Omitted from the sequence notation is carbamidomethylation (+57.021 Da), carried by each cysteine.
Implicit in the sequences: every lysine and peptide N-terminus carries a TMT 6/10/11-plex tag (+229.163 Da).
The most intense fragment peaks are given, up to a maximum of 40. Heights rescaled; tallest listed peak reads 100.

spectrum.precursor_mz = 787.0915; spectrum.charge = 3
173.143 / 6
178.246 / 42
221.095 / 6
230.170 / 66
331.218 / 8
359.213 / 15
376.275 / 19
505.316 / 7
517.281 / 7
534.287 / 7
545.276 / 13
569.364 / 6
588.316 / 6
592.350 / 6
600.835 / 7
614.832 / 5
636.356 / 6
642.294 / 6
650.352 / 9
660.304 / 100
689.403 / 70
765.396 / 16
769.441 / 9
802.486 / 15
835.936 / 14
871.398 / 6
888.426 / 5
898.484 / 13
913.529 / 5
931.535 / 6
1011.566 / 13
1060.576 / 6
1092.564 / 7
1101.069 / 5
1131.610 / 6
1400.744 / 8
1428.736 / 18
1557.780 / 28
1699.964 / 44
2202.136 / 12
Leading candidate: EGEDPNKAEELPSEK
Posterior probability: 99%
Formula: C93[13C]12H170N21[15N]3O36
Monoisotopic mass: 2358.2523 Da
Precursor mass error: +0.1 ppm
Share of listed intensity explained: 78%
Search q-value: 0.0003
Protein match: Cytoplasmic 60S subunit biogenesis factor ZNF622 (ZNF622, Q969S3)
Species: Homo sapiens
Order not fixed by the main ion series: G2-E3, P5-N6
Labelled peaks: [(376.275, "y1"), (505.316, "y2"), (592.350, "y3"), (689.403, "y4"), (802.486, "y5"), (931.535, "y6"), (1060.576, "y7"), (1131.610, "y8"), (1699.964, "y11"), (359.213, "b1"), (545.276, "b3"), (660.304, "b4"), (871.398, "b6"), (614.832, "b7++"), (650.352, "b8++"), (1428.736, "b9"), (1557.780, "b10"), (835.936, "b11++"), (642.294, "b4-H2O"), (331.218, "a1"), (517.281, "a3"), (1400.744, "a9"), (569.364, "PNK internal"), (769.441, "PNKAE internal"), (898.484, "PNKAEE internal"), (230.170, "tag ion")]

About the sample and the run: Organism: Homo sapiens. Experimental condition: material: secretome (cell culture supernatant). Proteolysis was carried out with trypsin. MS/MS acquired on Q Exactive.